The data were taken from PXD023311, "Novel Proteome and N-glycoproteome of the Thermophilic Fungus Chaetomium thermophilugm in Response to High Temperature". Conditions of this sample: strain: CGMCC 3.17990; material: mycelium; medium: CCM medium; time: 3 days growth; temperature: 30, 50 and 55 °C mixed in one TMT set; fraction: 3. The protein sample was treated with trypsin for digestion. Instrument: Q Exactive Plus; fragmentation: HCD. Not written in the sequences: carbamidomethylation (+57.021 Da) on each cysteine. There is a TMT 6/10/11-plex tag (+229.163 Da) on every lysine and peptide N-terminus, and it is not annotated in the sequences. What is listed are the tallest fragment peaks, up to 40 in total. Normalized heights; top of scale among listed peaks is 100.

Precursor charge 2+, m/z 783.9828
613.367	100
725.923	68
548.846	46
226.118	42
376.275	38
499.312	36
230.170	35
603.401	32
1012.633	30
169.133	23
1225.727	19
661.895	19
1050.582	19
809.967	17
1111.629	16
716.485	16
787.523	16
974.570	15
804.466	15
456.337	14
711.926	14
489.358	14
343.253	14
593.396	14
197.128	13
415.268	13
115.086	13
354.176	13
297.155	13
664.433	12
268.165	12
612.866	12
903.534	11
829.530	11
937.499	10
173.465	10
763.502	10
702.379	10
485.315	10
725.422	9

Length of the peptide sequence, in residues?
Peptide length = 10 residues.

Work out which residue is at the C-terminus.
Lysine, written K.

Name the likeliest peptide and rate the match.
1. LLHAVVEEAK	99%

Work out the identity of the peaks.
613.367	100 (?)
725.923	68 (?)
548.846	46 (?)
226.118	42 (?)
376.275	38 (y1+)
499.312	36 (?)
230.170	35 (cleaved tag)
603.401	32 (?)
1012.633	30 (?)
169.133	23 (?)
1225.727	19 (?)
661.895	19 (?)
1050.582	19 (?)
809.967	17 (?)
1111.629	16 (y8+)
716.485	16 (?)
787.523	16 (?)
974.570	15 (y7+)
804.466	15 (y5+)
456.337	14 (b2+)
711.926	14 (?)
489.358	14 (?)
343.253	14 (b1+)
593.396	14 (b3+)
197.128	13 (?)
415.268	13 (?)
115.086	13 (?)
354.176	13 (?)
297.155	13 (?)
664.433	12 (b4+)
268.165	12 (?)
612.866	12 (y9++)
903.534	11 (y6+)
829.530	11 (?)
937.499	10 (?)
173.465	10 (?)
763.502	10 (b5+)
702.379	10 (?)
485.315	10 (?)
725.422	9 (?)